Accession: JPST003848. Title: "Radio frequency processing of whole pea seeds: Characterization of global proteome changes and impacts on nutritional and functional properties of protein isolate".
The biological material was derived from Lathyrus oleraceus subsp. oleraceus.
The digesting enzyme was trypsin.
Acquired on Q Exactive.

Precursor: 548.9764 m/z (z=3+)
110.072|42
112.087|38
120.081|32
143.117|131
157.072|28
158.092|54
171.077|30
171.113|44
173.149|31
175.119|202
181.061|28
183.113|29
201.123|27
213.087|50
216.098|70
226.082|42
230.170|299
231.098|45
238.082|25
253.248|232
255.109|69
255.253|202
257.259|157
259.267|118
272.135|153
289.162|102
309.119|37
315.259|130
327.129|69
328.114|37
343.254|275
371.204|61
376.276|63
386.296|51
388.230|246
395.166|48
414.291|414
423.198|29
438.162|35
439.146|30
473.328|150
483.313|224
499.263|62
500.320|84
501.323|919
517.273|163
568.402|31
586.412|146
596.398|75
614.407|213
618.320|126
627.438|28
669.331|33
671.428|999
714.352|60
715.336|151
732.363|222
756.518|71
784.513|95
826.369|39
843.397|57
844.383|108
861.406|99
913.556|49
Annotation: [(175.119, "y(1)"), (289.162, "y(2)"), (388.230, "y(3)"), (517.273, "y(4)"), (618.320, "y(5)"), (732.363, "y(6)"), (861.406, "y(7)"), (343.254, "b(1)"), (414.291, "b(2)"), (501.323, "b(3)"), (614.407, "b(4)"), (671.428, "b(5)"), (784.513, "b(6)"), (913.556, "b(7)"), (158.092, "y(1)-NH3"), (272.135, "y(2)-NH3"), (371.204, "y(3)-NH3"), (499.263, "y(4)-H2O"), (714.352, "y(6)-H2O"), (715.336, "y(6)-NH3"), (843.397, "y(7)-H2O"), (844.383, "y(7)-NH3"), (483.313, "b(3)-H2O"), (596.398, "b(4)-H2O"), (315.259, "a(1)"), (386.296, "a(2)"), (473.328, "a(3)"), (586.412, "a(4)"), (756.518, "a(6)"), (143.117, "internal IG-CO"), (171.113, "internal IG"), (183.113, "internal SI-H2O"), (201.123, "internal SI"), (213.087, "internal TE-H2O"), (216.098, "internal NT"), (231.098, "internal TE"), (112.087, "imm R-NH3"), (230.170, "cleaved tag")]
Likeliest peptide: [TMT6plex]-LASIGLENTEVNR, 99%
Calculated monoisotopic mass: 1643.9045 Da; Mass error: +1.7 ppm; Explained intensity: 80%; Backbone bonds with an ion: 12 of 12; Neutral mass: 1643.907 Da; Order taken from the database: none